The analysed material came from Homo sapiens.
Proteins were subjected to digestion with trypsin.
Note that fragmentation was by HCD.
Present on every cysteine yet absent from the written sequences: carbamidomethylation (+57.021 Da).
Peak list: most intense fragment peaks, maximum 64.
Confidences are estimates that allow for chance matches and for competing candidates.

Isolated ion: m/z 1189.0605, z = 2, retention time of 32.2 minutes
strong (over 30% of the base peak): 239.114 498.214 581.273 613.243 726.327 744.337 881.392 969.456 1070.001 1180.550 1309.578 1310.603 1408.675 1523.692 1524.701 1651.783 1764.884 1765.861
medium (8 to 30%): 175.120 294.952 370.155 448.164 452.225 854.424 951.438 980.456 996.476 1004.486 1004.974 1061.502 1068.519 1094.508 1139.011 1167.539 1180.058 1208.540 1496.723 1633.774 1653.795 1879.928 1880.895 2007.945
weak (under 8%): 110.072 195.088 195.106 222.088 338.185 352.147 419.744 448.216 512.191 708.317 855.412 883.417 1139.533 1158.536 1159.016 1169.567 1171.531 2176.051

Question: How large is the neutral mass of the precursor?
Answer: 2376.106 Da, obtained as 2 × (m/z − 1.00728).

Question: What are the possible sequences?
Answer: THMQDLKDVTNNVHYENYR (very high)

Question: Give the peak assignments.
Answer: 175.120 [y1] | 338.185 [y2] | 452.225 [y3] | 581.273 [y4] | 744.337 [y5] | 881.392 [y6] | 980.456 [y7] | 1094.508 [y8] | 1208.540 [y9] | 1309.578 [y10] | 1408.675 [y11] | 1523.692 [y12] | 1651.783 [y13] | 1764.884 [y14] | 1879.928 [y15] | 2007.945 [y16] | 1004.486 [y16++] | 1070.001 [y17++] | 239.114 [b2] | 370.155 [b3] | 498.214 [b4] | 613.243 [b5] | 726.327 [b6] | 854.424 [b7] | 969.456 [b8] | 1068.519 [b9] | 1169.567 [b10] | 1496.723 [b13] | 1633.774 [b14] | 1061.502 [y17-NH3++] | 352.147 [b3-H2O] | 708.317 [b6-H2O] | 951.438 [b8-H2O] | 1180.058 [precursor-H2O++] | 1180.550 [precursor-NH3++] | 512.191 [internal HMQD] | 110.072 [imm(H)] | 1524.701 [y12 isotope]

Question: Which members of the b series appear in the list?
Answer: b2, b3, b4, b5, b6, b7, b8, b9, b10, b13 and b14.

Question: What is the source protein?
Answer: Septin-7 (SEPTIN7, Q16181), residues 292 to 310.

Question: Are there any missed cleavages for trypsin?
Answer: Cleavage was missed after K7, for a total of 1.